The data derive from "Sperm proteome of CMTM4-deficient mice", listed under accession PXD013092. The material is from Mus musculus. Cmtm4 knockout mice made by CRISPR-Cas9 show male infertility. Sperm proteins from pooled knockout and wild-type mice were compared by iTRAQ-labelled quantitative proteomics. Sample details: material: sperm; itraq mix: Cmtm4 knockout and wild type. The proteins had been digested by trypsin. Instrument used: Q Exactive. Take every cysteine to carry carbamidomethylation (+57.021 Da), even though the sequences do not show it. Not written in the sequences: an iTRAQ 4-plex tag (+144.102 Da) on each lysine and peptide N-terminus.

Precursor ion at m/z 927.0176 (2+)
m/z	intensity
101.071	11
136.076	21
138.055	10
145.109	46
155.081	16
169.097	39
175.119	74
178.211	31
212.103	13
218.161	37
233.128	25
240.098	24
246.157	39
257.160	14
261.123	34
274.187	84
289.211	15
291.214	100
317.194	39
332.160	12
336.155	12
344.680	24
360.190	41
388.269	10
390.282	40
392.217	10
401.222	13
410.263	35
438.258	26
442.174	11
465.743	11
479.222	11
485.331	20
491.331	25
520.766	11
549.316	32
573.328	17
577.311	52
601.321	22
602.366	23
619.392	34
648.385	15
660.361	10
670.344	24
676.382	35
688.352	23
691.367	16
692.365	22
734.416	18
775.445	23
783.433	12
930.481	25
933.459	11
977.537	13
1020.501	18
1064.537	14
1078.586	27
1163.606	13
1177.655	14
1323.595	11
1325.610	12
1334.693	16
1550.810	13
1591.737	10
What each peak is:
y1	291.214
y2	390.282
y3	491.331
y4	619.392
y5	734.416
y8	977.537
y9	1078.586
y10	1177.655
b1	246.157
b2	317.194
b4	577.311
b5	676.382
b6	775.445
y1-NH3	274.187
y4-NH3	602.366
a1	218.161
a4	549.316
a5	648.385
internal AP	169.097
internal PY-CO	233.128
internal PY	261.123
internal APY	332.160
internal PYV	360.190
imm Q	101.071
imm Y	136.076
whole tag	145.109
Hits: {"TAPYVVTGSVDQTVK": "almost certain"}
PTMs: only the fixed ones
Elemental formula: C77[13C]6H137N19[15N]2O26
Precursor error: +1.1 ppm
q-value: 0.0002
Protein match: Platelet-activating factor acetylhydrolase IB subunit beta (Pafah1b1, P63005)
Protein positions: 391-405
Organism: Mus musculus
Measured neutral mass: 1852.021 Da